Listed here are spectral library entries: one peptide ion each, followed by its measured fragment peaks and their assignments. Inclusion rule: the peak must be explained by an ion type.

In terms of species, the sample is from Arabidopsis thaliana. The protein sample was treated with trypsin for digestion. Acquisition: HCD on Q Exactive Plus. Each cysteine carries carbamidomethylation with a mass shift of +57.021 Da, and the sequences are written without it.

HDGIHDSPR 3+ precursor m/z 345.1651
110.071[100%] [Imm-H] / 112.087[6%] [Imm-R-NH3] / 158.091[5%] [y1-NH3] / 175.119[21%] [y1] / 253.092[11%] [b2] / 255.146[3%] [y2-NH3] / 272.173[5%] [y2] / 292.103[4%] [b3-H2O] / 306.148[5%] [y5^2+] / 310.112[9%] [b3] /
338.143[4%] [b6^2+] / 359.202[9%] [y3] / 395.203[4%] [a4] / 423.196[6%] [b4] / 474.230[11%] [y4]
How sure: 99%

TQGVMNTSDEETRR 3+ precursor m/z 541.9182
101.071[15%] [Imm-Q] / 102.055[13%] [Imm-E] / 104.053[44%] [Imm-M] / 112.087[18%] [Imm-R-NH3] / 129.102[58%] [int GV-CO] / 157.097[13%] [int GV] / 158.092[15%] [y1-NH3] / 175.118[100%] [y1] / 198.087[7%] [int NT-H2O] / 202.119[8%] [a2] /
212.102[9%] [b2-H2O] / 213.086[7%] [b2-NH3] / 216.097[18%] [int NT] / 216.638[8%] [y3^2+] / 230.113[42%] [b2] / 246.090[12%] [int MN] / 269.121[16%] [b3-H2O] / 287.135[17%] [b3] / 345.678[38%] [y5^2+] / 446.710[9%] [y7^2+] /
497.235[16%] [y8^2+] / 545.740[15%] [y9-NH3^2+] / 554.254[25%] [y9^2+] / 610.766[8%] [y10-H2O^2+] / 611.263[10%] [y10-NH3^2+] / 619.773[54%] [y10^2+] / 669.309[17%] [y11^2+] / 673.324[8%] [y5-NH3] / 688.809[10%] [y12-H2O^2+] / 690.351[9%] [y5] /
697.818[98%] [y12^2+] / 753.337[17%] [y13-NH3^2+] / 875.381[15%] [y7-NH3] / 976.428[9%] [y8-NH3] / 1090.465[9%] [y9-NH3]
How sure: 99%

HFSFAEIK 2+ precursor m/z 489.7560
102.055[7%] [Imm-E] / 110.071[100%] [Imm-H] / 120.081[13%] [Imm-F] / 129.102[26%] [y1-H2O] / 130.086[28%] [y1-NH3] / 147.113[33%] [y1] / 191.118[1%] [int FA-CO] / 201.087[8%] [int AE] / 207.112[4%] [int FS-CO] / 219.112[3%] [int FA] /
235.108[9%] [int FS] / 242.187[2%] [y2-H2O] / 257.139[33%] [a2] / 260.196[19%] [y2] / 285.134[38%] [b2] / 288.134[1%] [int SFA-H2O] / 306.144[9%] [int SFA] / 314.170[2%] [int AEI] / 348.154[5%] [int FAE] / 354.154[2%] [b3-H2O] /
364.165[5%] [int FSF-H2O] / 371.228[5%] [y3-H2O] / 372.165[4%] [b3] / 382.178[3%] [int FSF] / 389.239[2%] [y3] / 435.187[9%] [int SFAE] / 453.209[2%] [int FSFA] / 460.277[3%] [y4] / 501.223[4%] [b4-H2O] / 519.234[5%] [b4] /
562.275[4%] [a5] / 590.271[11%] [b5] / 607.343[2%] [y5] / 691.319[4%] [a6] / 694.376[7%] [y6] / 701.303[3%] [b6-H2O] / 719.312[13%] [b6] / 841.448[5%] [y7]
How sure: 99%

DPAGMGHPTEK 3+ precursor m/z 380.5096
104.053[13%] [Imm-M] / 110.071[81%] [Imm-H] / 129.102[100%] [y1-H2O] / 130.086[25%] [y1-NH3] / 147.113[27%] [y1] / 185.092[35%] [a2] / 213.087[14%] [b2] / 226.118[6%] [int PAG] / 237.630[12%] [y4^2+] / 258.144[11%] [y2-H2O] /
276.155[7%] [y2] / 377.202[9%] [y3] / 391.190[8%] [y7-H2O^2+] / 428.703[8%] [y8^2+] / 456.246[10%] [y4-H2O] / 474.255[43%] [y4] / 668.335[9%] [y6]
How sure: 99%

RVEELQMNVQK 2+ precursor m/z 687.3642
101.071[51%] [Imm-Q] / 104.053[41%] [Imm-M] / 129.102[100%] [y1-H2O] / 130.086[51%] [y1-NH3] / 147.113[76%] [y1] / 239.150[18%] [b2-NH3] / 257.161[32%] [y2-H2O] / 258.144[69%] [y2-NH3] / 275.170[20%] [y2] / 374.239[25%] [y3] /
378.205[16%] [b6^2+] / 385.216[16%] [b3] / 514.258[36%] [b4] / 627.342[37%] [b5] / 738.377[14%] [b6-NH3] / 755.404[89%] [b6] / 858.449[25%] [a7] / 886.440[32%] [b7] / 972.489[19%] [y8-NH3] / 983.458[14%] [b8-NH3] /
1000.485[81%] [b8] / 1071.557[51%] [a9] / 1099.560[21%] [b9] / 1199.600[14%] [y10-H2O]
How sure: 99%

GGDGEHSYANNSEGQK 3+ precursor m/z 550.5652
101.071[18%] [Imm-Q] / 102.056[10%] [Imm-E] / 110.072[78%] [Imm-H] / 115.050[39%] [b2] / 129.102[100%] [y1-H2O] / 130.086[33%] [y1-NH3] / 136.076[32%] [Imm-Y] / 147.113[57%] [y1] / 257.161[10%] [y2-H2O] / 258.145[15%] [y2-NH3] /
306.119[10%] [int GEH-H2O] / 324.128[9%] [int GEH] / 332.193[57%] [y3] / 411.162[9%] [int GEHS] / 443.225[9%] [y4-H2O] / 461.233[25%] [y4] / 548.269[35%] [y5] / 640.230[11%] [b7] / 645.282[8%] [y6-NH3] / 662.318[13%] [y6] /
759.324[10%] [y7-NH3] / 776.346[12%] [y7] / 874.334[13%] [b9]
How sure: 99%